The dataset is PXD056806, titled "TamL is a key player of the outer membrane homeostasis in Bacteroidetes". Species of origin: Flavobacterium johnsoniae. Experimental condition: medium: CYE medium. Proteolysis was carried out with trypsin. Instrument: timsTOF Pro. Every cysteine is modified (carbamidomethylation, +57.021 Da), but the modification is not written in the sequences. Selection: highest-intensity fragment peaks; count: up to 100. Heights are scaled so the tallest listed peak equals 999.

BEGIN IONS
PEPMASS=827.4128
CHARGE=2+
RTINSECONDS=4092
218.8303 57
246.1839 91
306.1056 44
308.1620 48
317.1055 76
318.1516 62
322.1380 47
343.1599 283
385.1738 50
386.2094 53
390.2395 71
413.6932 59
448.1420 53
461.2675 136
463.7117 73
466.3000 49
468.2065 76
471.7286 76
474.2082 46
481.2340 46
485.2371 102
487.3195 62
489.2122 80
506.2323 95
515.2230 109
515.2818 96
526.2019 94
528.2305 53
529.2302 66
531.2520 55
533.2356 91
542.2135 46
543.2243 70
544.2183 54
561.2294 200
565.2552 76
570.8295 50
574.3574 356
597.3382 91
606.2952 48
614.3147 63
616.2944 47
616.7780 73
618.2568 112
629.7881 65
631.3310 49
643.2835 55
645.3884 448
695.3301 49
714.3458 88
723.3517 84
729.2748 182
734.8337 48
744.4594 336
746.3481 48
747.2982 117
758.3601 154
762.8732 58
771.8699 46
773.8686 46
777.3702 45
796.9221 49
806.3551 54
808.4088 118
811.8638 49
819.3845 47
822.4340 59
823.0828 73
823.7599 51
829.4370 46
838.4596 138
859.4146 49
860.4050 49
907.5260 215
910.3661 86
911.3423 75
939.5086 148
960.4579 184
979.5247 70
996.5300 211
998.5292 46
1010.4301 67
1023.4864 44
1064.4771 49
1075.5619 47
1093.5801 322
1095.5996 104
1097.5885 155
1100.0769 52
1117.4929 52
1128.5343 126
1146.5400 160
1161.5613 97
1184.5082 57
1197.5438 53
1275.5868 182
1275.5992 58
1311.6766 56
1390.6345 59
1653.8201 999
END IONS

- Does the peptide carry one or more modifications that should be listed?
  None to report.

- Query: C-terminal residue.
  K = lysine.

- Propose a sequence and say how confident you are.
  LNDSMGEYVASQIVK
Confidence: near certain, 99%

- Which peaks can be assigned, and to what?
  246.1839  y_2
343.1599  b_3
487.3195  y_4
533.2356  a_5
543.2243  b_5-H2O
561.2294  b_5
574.3574  y_5
618.2568  b_6
645.3884  y_6
729.2748  b_7-H2O
744.4594  y_7
747.2982  b_7
907.5260  y_8
910.3661  b_8
1075.5619  y_10-H2O
1093.5801  y_10
1311.6766  y_12
1390.6345  b_13-H2O
1653.8201  parent

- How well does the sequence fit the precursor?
  Calculation gives m/z 827.4113, hence an error of +1.9 ppm.

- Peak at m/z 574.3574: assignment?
  Ion: y_5. m/z: 574.3574. Corresponds to the last 5 residues (SQIVK), charge 1+.

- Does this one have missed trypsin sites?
  Missed sites: 0.